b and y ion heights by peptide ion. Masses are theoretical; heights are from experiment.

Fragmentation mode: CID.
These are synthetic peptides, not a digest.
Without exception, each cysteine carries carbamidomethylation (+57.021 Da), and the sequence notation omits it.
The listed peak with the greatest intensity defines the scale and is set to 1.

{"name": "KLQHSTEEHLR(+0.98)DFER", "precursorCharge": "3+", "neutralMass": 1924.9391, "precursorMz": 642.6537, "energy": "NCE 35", "mz": [242.186, 304.162, 362.175, 370.245, 412.717, 418.717, 451.230, 477.238, 487.246, 507.304, 545.767, 551.767, 566.257, 594.336, 602.309, 616.289, 666.813, 680.852, 695.383, 710.329, 723.342, 738.365, 778.858, 824.426, 836.426, 842.887, 876.421, 899.429, 953.469, 973.485, 1090.528], "intensity": [0.05, 0.02, 0.02, 0.05, 0.02, 0.07, 0.47, 0.04, 0.12, 0.10, 0.54, 0.44, 1.00, 0.25, 0.69, 0.20, 0.06, 0.18, 0.02, 0.17, 0.27, 0.30, 0.30, 0.50, 0.21, 0.11, 0.24, 0.36, 0.16, 0.03, 0.07], "assignment": ["b2", "y2", "y5^2", "b3", "b7^2", "y6^2", "y3", "b8^2", "y7^2", "b4", "b9^2", "y8^2", "y4", "b5", "b10^2", "y9^2", "y10^2", "b11^2", "b6", "y11^2", "y5", "b12^2", "y12^2", "b7", "y6", "y13^2", "b14^2", "y14^2", "b8", "y7", "b9"]}

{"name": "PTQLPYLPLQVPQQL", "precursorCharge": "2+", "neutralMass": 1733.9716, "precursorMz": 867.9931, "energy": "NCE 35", "mz": [327.166, 440.250, 485.272, 584.340, 700.366, 712.399, 813.451, 825.483, 910.503, 922.536, 1023.587, 1035.620, 1151.646, 1250.714, 1295.736], "intensity": [0.02, 0.09, 0.28, 0.10, 0.13, 0.04, 0.93, 0.02, 0.01, 1.00, 0.05, 0.14, 0.11, 0.36, 0.15], "assignment": ["b3", "b4", "y4", "y5", "b6", "y6", "b7", "y7", "b8", "y8", "b9", "y9", "b10", "b11", "y11"]}

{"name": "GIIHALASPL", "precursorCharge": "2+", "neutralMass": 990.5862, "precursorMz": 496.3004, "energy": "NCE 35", "mz": [229.155, 316.187, 382.227, 387.224, 411.248, 421.256, 430.753, 467.790, 571.345, 605.377, 676.414, 708.404, 763.446, 821.488], "intensity": [0.71, 0.33, 0.01, 0.07, 0.02, 0.09, 0.24, 0.04, 0.01, 0.18, 0.46, 0.02, 1.00, 0.03], "assignment": ["y2", "y3", "b8^2", "y4", "y8^2", "b4", "b9^2", "y9^2", "y6", "b6", "b7", "y7", "b8", "y8"]}

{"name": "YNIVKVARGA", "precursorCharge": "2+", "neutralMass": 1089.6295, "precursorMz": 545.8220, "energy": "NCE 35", "mz": [278.114, 301.193, 303.178, 350.727, 359.218, 374.215, 391.198, 407.269, 464.290, 473.283, 490.266, 501.298, 601.378, 618.361, 700.446, 717.429, 788.466, 813.531, 927.573, 944.568], "intensity": [0.76, 0.06, 0.07, 0.05, 0.02, 0.39, 0.49, 0.33, 0.36, 1.00, 0.20, 0.27, 0.92, 0.01, 0.82, 0.13, 0.03, 0.19, 0.02, 0.02], "assignment": ["b2", "y6^2", "y3", "y7^2", "b6^2", "y4", "b3", "y8^2", "y9^2", "y5", "b4", "b9^2", "y6", "b5", "y7", "b6", "b7", "y8", "y9", "b8"]}

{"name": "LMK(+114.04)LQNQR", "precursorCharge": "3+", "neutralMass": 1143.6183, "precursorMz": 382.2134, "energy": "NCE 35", "mz": [175.119, 209.114, 244.138, 245.132, 273.143, 300.681, 303.178, 329.685, 364.710, 417.220, 421.731, 450.754, 485.761, 487.270, 516.274, 545.279, 600.354, 658.363, 728.412], "intensity": [0.05, 0.03, 0.04, 0.16, 0.07, 0.13, 0.07, 0.08, 0.31, 0.54, 0.03, 1.00, 0.04, 0.10, 0.40, 0.13, 0.05, 0.01, 0.01], "assignment": ["y1", "y3^2", "b3^2", "b2", "y4^2", "b4^2", "y2", "y5^2", "b5^2", "y3", "b6^2", "y6^2", "b7^2", "b3", "y7^2", "y4", "b4", "y5", "b5"]}

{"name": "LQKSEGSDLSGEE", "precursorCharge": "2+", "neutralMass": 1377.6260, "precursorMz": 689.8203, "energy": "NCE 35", "mz": [242.150, 277.103, 322.174, 334.124, 365.690, 370.245, 421.157, 423.204, 457.277, 479.746, 523.262, 534.241, 551.772, 569.249, 586.320, 616.294, 633.278, 643.341, 649.268, 730.373, 736.300, 793.321, 845.400, 922.364, 958.484, 1009.396, 1045.516, 1102.537, 1137.491, 1231.580, 1265.549], "intensity": [0.35, 0.05, 0.02, 0.19, 0.02, 0.07, 0.49, 0.02, 0.25, 0.03, 0.10, 0.40, 0.09, 0.21, 0.83, 0.97, 0.30, 0.34, 0.40, 0.31, 0.19, 0.40, 0.40, 0.25, 0.64, 0.53, 0.57, 0.55, 1.00, 0.11, 0.01], "assignment": ["b2", "y2", "b6^2", "y3", "b7^2", "b3", "y4", "b8^2", "b4", "b9^2", "b10^2", "y5", "b11^2", "y11^2", "b5", "b12^2", "y12^2", "b6", "y6", "b7", "y7", "y8", "b8", "y9", "b9", "y10", "b10", "b11", "y11", "b12", "y12"]}

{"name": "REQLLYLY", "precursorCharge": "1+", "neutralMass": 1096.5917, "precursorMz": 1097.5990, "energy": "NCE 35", "mz": [414.210, 458.229, 527.294, 571.313, 640.378, 803.441, 812.455, 916.525], "intensity": [0.06, 0.01, 0.13, 0.02, 0.20, 0.46, 0.03, 1.00], "assignment": ["b3", "y3", "b4", "y4", "b5", "b6", "y6", "b7"]}

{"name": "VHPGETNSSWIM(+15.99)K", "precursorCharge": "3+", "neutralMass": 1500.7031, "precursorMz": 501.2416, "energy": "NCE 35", "mz": [147.113, 237.135, 294.148, 297.159, 311.153, 340.675, 368.175, 384.191, 407.232, 411.691, 441.213, 455.207, 491.737, 520.251, 548.246, 593.312, 604.788, 621.299, 633.295, 678.306, 680.344, 735.342, 767.376, 822.374], "intensity": [0.05, 0.57, 0.19, 0.14, 0.10, 0.19, 0.81, 0.38, 0.52, 1.00, 0.19, 0.62, 0.33, 0.14, 0.29, 0.90, 0.24, 0.24, 0.48, 0.57, 0.71, 0.24, 0.57, 0.05], "assignment": ["y1", "b2", "y2", "y4^2", "b6^2", "y5^2", "b7^2", "y6^2", "y3", "b8^2", "y7^2", "b9^2", "y8^2", "b5", "b10^2", "y4", "b11^2", "b6", "y11^2", "b12^2", "y5", "b7", "y6", "b8"]}

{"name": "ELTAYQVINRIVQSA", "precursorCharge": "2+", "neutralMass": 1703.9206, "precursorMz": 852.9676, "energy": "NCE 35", "mz": [305.146, 404.214, 517.298, 578.282, 594.822, 651.364, 673.399, 700.898, 706.341, 731.904, 764.928, 787.442, 788.446, 805.409, 808.444, 900.526, 918.493, 999.595, 1032.536, 1127.653, 1188.637, 1290.716, 1301.721, 1361.754, 1400.790, 1528.848], "intensity": [0.14, 0.07, 0.03, 0.02, 0.35, 0.39, 0.08, 0.67, 0.04, 0.01, 1.00, 0.19, 0.06, 0.08, 0.86, 0.17, 0.07, 0.07, 0.04, 0.06, 0.16, 0.02, 0.45, 0.01, 0.86, 0.01], "assignment": ["y3", "y4", "y5", "b5", "b10^2", "b11^2", "y6", "b12^2", "b6", "y13^2", "b13^2", "y7", "y14^2", "b7", "b14^2", "y8", "b8", "y9", "b9", "y10", "b10", "y11", "b11", "y12", "b12", "b13"]}